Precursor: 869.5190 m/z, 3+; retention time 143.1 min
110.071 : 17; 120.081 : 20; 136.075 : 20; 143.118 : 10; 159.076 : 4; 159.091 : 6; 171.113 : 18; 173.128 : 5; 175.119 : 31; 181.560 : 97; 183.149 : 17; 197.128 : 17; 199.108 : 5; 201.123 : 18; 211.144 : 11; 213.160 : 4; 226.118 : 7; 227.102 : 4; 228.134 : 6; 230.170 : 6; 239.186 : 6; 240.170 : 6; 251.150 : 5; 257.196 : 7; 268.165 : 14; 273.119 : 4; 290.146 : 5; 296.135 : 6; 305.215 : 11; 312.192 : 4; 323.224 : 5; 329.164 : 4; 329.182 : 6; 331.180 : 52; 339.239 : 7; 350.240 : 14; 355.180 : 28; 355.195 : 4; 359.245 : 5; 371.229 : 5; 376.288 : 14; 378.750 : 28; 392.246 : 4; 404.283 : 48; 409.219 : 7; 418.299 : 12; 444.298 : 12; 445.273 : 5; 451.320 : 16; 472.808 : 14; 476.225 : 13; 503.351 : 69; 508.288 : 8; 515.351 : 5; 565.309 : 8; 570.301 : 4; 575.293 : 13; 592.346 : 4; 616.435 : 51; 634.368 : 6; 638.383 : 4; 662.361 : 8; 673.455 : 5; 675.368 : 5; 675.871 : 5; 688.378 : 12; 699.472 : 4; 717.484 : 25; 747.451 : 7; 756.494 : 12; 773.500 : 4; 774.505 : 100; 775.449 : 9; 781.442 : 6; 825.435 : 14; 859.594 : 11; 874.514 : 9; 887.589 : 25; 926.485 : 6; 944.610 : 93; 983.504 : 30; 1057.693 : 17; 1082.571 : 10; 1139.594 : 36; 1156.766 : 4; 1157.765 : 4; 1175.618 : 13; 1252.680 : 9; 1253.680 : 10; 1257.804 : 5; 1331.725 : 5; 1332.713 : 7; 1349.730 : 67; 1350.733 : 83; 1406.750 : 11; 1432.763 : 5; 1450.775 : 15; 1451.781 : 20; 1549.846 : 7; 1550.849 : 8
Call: [TMTpro]-VVITGIGLVTPLGVGTHLVWDR - 99%
Precursor mass error: +2.7 ppm; Explained intensity: 68%
Ions assigned: b5 774.505 | b7 944.610 | y12 M+1 1350.733 | b2 503.351 | y12 1349.730 | b3 616.435 | b1 404.283 | y10 1139.594 | y1 175.119 | y8 983.504 | b4 717.484 | b6 887.589 | y13 M+1 1451.781 | internal VT 201.123 | internal GI 171.113 | internal PL-CO 183.149 | b8 1057.693 | H immonium 110.071 | y13 1450.775 | a1 376.288 | y6 825.435 | internal PLG 268.165 | y3 476.225 | y4 575.293 | y5 688.378 | b5-H2O 756.494 | internal PL 211.144 | a6 859.594 | cleaved tag 305.215 | internal GI-CO 143.118 | y9 1082.571 | y11 M+1 1253.680 | y11 1252.680 | y14 M+1 1550.849 | internal GTHL 409.219 | y12-NH3 1332.713 | y14 1549.846 | W immonium 159.091 | internal GIG 228.134 | internal GTH 296.135 | internal TGIG 329.182 | y7 926.485 | y12(2+) M+1 675.871 | internal TP 199.108 | b10 1257.804 | y12-H2O 1331.725 | internal VT-CO 173.128 | internal HL 251.150 | y2 290.146 | y12(2+) 675.368 | internal VITG 371.229 | y13-H2O 1432.763 | y10(2+) 570.301 | y2-NH3 273.119 | internal TPL 312.192 | internal TG 159.076 | b9 M+1 1157.765 | internal VI 213.160 | b4-H2O 699.472 | b9 1156.766

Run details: Sample source (organism): Homo sapiens. Conditions of this sample: strain: HEK293T; material: cell lysate; extract: DBIA-labelled cysteine peptides, streptavidin enrichment. The enzyme used for digestion was trypsin. Instrument: Orbitrap Eclipse (fragmentation by HCD).